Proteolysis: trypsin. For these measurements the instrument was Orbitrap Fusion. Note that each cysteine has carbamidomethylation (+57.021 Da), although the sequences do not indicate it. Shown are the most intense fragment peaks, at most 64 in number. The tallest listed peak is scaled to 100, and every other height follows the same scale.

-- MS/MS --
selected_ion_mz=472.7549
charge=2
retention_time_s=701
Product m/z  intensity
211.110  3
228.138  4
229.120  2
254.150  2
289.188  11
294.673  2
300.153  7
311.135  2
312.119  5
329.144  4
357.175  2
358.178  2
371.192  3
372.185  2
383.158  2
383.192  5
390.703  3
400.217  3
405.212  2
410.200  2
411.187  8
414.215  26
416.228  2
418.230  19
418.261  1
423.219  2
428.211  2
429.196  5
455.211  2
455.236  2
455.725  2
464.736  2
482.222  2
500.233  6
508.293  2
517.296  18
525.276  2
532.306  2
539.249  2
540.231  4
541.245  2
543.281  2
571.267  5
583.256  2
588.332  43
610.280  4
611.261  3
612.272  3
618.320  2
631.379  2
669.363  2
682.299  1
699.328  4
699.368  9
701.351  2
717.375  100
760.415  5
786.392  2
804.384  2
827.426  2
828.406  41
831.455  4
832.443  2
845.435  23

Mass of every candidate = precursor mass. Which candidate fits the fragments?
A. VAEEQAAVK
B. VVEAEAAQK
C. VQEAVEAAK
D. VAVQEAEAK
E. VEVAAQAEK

C
Counting the matched b and y ions gives 5 for A, 2 for B, 11 for C, 3 for D and 4 for E.

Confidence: firm
What each peak is:
  211.110 b2-17
  228.138 b2
  289.188 y3
  294.673 y6(2+)
  300.153 int. EAV
  311.135 int. QEA-18
  329.144 int. QEA
  357.175 b3
  371.192 int. AVEA
  400.217 y4-18
  410.200 b4-18
  411.187 b4-17
  414.215 y8-18(2+)
  418.230 y4
  423.219 y8(2+)
  428.211 b4
  429.196 int. EAVE
  517.296 y5
  588.332 y6
  699.368 y7-18
  717.375 y7
  827.426 y8-18
  828.406 y8-17
  845.435 y8